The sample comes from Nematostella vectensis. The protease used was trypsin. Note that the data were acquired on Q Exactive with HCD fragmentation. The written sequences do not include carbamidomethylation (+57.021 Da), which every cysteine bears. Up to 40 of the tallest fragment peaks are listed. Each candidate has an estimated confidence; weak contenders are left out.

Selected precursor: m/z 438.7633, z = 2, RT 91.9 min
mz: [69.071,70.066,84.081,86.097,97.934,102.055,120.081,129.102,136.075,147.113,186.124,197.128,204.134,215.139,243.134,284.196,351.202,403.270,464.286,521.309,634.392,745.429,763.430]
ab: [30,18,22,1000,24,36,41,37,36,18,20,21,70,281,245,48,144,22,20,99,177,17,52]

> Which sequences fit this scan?
IEIGLFGK
ID confidence: almost certain

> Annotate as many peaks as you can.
[(84.081, "imm. K-NH3"), (86.097, "imm. L/I"), (102.055, "imm. E"), (120.081, "imm. F"), (129.102, "y1-H2O"), (147.113, "y1"), (186.124, "y2-H2O"), (204.134, "y2"), (215.139, "a2"), (243.134, "b2"), (284.196, "int. IGL"), (351.202, "y3"), (464.286, "y4"), (521.309, "y5"), (634.392, "y6"), (745.429, "y7-H2O"), (763.430, "y7")]

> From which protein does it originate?
Peptidyl-prolyl cis-trans isomerase (NEMVEDRAFT_v1g191841, A7SNV5), residues 43 to 50.